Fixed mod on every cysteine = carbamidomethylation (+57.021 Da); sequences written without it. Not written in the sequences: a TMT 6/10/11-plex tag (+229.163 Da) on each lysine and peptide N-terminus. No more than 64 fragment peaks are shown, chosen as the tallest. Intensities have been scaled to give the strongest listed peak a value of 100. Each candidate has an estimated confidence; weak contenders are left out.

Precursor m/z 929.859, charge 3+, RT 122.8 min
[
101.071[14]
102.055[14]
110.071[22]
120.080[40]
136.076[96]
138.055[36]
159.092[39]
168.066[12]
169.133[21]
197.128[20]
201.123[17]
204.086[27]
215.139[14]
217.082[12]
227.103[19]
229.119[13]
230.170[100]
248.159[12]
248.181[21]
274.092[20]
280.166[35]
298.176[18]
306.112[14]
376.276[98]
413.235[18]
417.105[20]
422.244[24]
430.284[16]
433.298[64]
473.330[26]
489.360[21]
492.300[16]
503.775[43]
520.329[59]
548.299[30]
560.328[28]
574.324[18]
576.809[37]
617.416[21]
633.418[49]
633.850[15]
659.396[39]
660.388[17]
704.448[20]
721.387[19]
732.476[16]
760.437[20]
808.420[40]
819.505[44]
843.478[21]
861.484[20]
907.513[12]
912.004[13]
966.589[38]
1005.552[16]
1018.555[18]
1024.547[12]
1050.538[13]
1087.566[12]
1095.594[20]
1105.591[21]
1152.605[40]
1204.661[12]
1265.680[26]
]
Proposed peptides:
* STAAVTTYAGIITDQVFSVLSGK [0.99]
PTMs: only the fixed ones
Elemental formula: C120[13C]8H209N27[15N]2O39
Calculated mass: 2786.5472 Da
Explained intensity: 53%
From protein: Apolipoprotein C-II (APOC2, P19034)
Residues: 78-100
Fragment ions: 101.071 immonium Q, 120.080 immonium F, 136.076 immonium Y, 197.128 IT-H2O internal, 201.123 VT internal, 215.139 IT internal, 217.082 TD internal, 230.170 tag ion, 376.276 y1, 433.298 y2, 520.329 y3, 560.328 b4, 633.418 y4, 659.396 b5, 732.476 y5, 760.437 b6, 819.505 y6, 843.478 b7-H2O, 861.484 b7, 966.589 y7, 1005.552 y17-H2O²⁺, 1024.547 b8, 1095.594 b9, 1152.605 b10, 1265.680 b11

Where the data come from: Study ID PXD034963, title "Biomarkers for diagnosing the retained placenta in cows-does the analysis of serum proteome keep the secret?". Organism: Bos taurus. The sample: material: serum; time: 12-24 h after calving; mixed groups: retained placenta and physiologic puerperium samples plus pooled internal standard. Digest: trypsin. Tandem mass spectra were obtained on Q Exactive.